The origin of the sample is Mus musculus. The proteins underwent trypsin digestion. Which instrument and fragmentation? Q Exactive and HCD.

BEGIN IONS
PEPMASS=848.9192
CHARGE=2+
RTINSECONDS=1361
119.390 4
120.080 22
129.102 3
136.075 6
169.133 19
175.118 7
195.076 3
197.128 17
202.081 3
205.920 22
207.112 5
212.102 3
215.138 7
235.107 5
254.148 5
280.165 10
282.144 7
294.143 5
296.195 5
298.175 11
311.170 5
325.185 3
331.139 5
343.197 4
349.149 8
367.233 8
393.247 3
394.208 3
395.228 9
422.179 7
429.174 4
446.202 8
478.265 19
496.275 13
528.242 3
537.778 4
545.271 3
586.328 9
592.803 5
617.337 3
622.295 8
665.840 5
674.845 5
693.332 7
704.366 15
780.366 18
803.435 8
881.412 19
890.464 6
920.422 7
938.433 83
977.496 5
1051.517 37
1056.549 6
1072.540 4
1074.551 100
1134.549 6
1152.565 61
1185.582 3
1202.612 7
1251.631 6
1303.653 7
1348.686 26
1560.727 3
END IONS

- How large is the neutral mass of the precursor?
  1695.824 Da, which is the difference m/z − 1.00728 multiplied by 2.

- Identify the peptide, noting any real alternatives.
  FSNPVTLGTSASISC(cam)R - 0.99

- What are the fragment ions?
  y1+ (175.118), y3+ (422.179), y5+ (622.295), y6+ (693.332), y7+ (780.366), y8+ (881.412), y9+ (938.433), y10+ (1051.517), y11+ (1152.565), y12+ (1251.631), y13+ (1348.686), y13++ (674.845), b2+ (235.107), b3+ (349.149), b4+ (446.202), b5+ (545.271), y9-H2O+ (920.422), y11-H2O+ (1134.549), y13-H2O++ (665.840), b3-H2O+ (331.139), b4-NH3+ (429.174), b5-NH3+ (528.242), a2+ (207.112), int(PV-CO) (169.133), int(PV) (197.128), int(SN) (202.081), int(NP) (212.102), int(TL) (215.138), int(PVT-H2O) (280.165), int(PVT) (298.175), int(NPV) (311.170), Imm-F (120.080)

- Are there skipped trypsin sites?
  No.

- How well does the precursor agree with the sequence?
  The error is -0.7 ppm relative to the theoretical m/z of 848.9198.